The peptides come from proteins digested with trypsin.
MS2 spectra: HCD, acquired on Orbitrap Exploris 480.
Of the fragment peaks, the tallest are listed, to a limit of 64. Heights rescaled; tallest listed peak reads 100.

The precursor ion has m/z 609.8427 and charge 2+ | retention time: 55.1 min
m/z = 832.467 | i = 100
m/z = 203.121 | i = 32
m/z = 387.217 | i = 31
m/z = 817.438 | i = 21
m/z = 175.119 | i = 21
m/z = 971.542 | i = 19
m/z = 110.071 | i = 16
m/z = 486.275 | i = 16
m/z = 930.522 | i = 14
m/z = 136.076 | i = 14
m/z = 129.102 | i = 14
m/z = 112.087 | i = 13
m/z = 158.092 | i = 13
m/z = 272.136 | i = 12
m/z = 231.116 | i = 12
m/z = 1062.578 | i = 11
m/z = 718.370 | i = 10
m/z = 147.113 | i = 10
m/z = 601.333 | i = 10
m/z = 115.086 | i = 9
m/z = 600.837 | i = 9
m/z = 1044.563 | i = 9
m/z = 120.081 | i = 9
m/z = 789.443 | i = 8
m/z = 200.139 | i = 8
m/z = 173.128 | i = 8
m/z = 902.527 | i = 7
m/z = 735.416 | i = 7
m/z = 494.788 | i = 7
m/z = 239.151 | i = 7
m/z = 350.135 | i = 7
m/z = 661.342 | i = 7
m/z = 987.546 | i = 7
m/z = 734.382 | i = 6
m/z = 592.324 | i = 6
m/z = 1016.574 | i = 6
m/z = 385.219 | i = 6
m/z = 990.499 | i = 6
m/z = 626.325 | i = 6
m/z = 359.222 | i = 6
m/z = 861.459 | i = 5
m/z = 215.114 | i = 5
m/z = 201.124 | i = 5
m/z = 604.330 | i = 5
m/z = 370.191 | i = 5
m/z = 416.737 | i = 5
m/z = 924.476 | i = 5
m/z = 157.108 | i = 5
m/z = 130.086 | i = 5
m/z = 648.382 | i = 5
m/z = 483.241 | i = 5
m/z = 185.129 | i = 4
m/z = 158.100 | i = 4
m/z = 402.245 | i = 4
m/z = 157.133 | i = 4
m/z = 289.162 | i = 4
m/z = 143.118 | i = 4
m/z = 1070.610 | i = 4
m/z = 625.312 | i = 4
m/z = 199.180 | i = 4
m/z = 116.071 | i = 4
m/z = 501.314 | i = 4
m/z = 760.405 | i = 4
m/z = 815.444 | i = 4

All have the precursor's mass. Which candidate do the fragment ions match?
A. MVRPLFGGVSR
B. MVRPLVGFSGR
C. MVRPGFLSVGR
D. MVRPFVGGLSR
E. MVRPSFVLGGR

E. Per candidate, the matched b and y ions number 8 for A, 9 for B, 9 for C, 8 for D and 16 for E.

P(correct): 0.99
Peak identities: immonium R-NH3 112.087, immonium F 120.081, y1-H2O 157.108, y1-NH3 158.092, y1 175.119, a2 203.121, y2-NH3 215.114, b2 231.116, y3-NH3 272.136, y3 289.162, a3 359.222, b3-NH3 370.191, y4-NH3 385.219, b3 387.217, y4 402.245, y8(2+) 416.737, y9-NH3(2+) 486.275, y9(2+) 494.788, y5 501.314, parent-H2O(2+) 600.837, parent-NH3(2+) 601.333, y6 648.382, b6 718.370, y7 735.416, a7 789.443, y8-NH3 815.444, b7 817.438, y8 832.467, a8 902.527, b8 930.522, y9-NH3 971.542, b9 987.546, a10 1016.574, b10 1044.563, y10-NH3 1070.610